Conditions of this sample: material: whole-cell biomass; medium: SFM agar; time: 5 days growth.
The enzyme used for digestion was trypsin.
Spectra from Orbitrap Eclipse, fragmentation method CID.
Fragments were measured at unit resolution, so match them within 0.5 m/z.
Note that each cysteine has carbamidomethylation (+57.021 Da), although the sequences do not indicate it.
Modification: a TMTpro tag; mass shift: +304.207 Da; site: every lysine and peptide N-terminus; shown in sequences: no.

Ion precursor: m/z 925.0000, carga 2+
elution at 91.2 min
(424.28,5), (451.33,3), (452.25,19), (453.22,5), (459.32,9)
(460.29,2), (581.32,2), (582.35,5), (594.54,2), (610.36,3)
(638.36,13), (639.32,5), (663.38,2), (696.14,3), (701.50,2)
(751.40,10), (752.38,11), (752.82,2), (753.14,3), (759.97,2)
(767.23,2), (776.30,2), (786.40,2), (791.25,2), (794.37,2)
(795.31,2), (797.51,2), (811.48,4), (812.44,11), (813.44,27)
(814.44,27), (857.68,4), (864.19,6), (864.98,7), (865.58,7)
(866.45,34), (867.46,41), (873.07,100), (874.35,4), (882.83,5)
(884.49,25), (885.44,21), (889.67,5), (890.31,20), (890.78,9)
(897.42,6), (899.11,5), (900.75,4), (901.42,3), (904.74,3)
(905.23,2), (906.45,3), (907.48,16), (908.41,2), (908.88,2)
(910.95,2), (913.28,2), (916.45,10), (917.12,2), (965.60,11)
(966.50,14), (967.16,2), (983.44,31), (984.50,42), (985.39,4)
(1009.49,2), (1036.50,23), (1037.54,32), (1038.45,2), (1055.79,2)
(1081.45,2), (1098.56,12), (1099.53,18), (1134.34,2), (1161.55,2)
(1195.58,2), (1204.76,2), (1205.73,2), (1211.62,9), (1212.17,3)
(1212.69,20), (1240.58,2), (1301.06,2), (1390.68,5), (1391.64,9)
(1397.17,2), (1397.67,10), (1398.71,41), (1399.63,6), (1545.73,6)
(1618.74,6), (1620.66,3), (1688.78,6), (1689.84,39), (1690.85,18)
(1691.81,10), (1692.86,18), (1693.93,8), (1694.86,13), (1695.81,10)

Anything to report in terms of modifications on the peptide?
Nope.

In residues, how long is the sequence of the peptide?
Number of residues: 15.

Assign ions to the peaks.
459.32 -> y5+; 813.44 -> y9+; 884.49 -> y10+; 983.44 -> y11+; 1098.56 -> y12+; 1211.62 -> y13+; 1397.67 -> y14+; 452.25 -> b1+; 638.36 -> b2+; 751.40 -> b3+; 866.45 -> b4+; 965.60 -> b5+; 1036.50 -> b6+; 1204.76 -> b8+; 1390.68 -> b10+; 795.31 -> y9-H2O+; 867.46 -> y10-NH3+; 966.50 -> y11-NH3+; 424.28 -> a1+; 610.36 -> a2+; 453.22 -> b1+ 13C; 460.29 -> y5+ 13C; 639.32 -> b2+ 13C

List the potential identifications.
FWLDVAPAGEGAVGR
Confidence: 99%

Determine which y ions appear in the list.
y5, y9, y10, y11, y12, y13 and y14.